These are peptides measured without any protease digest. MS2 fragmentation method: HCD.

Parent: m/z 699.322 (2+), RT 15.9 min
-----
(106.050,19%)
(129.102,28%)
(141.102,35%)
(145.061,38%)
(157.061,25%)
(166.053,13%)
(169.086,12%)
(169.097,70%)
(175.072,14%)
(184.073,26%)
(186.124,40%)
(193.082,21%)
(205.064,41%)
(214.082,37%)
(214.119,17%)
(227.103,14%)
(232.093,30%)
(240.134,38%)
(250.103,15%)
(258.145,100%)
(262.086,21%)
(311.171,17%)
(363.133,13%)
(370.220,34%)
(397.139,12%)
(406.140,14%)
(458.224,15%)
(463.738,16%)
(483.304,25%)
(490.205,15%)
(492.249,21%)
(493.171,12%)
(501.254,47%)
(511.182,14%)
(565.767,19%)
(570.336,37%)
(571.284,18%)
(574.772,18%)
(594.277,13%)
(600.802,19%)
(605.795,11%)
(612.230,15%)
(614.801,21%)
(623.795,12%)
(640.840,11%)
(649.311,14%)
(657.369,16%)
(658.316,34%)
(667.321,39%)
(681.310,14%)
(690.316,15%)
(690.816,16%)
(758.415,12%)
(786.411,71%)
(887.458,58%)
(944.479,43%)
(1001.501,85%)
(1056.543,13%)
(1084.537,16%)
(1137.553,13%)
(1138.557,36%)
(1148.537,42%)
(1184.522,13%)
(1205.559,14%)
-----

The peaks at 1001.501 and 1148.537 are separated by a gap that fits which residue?
The spacing of 147.036 matches methionine (M) with oxidation, whose residue mass is 147.035.

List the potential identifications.
NVRLSSETGGM[Oxidation]GSS [99%]

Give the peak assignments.
106.050 is y1 +S, 193.082 is y2 +S, 250.103 is y3 +G, 397.139 is y4 +M[Oxidation], 511.182 is y6 +GG, 612.230 is y7 +T, 1184.522 is y12, 214.119 is b2 +NV, 370.220 is b3 +R, 483.304 is b4 +L, 570.336 is b5 +S, 657.369 is b6 +S, 786.411 is b7 +E, 887.458 is b8 +T, 944.479 is b9 +G, 1001.501 is b10 +G, 501.254 is b10++, 1148.537 is b11 +M[Oxidation], 574.772 is b11++, 1205.559 is b12 +G, 175.072 is y2-H2O, 232.093 is y3-H2O, 493.171 is y6-H2O, 463.738 is b9-H2O++, 492.249 is b10-H2O++, 1084.537 is b11-CH4SO, 565.767 is b11-H2O++, 594.277 is b12-H2O++, 186.124 is a2, 758.415 is a7, 667.321 is precursor-CH4SO++, 690.316 is precursor-H2O++, 145.061 is int. GS, 205.064 is int. GM[Oxidation], 262.086 is int. GGM[Oxidation], 363.133 is int. TGGM[Oxidation], 690.816 is precursor-H2O++ isotope
Further peaks fit a co-eluting peptide: PAAAGPEAKSDAAPAA (2+, m/z 697.85): 169.097 is b2, 240.134 is b3, 258.145 is y3, 311.171 is b4, 1137.553 is b13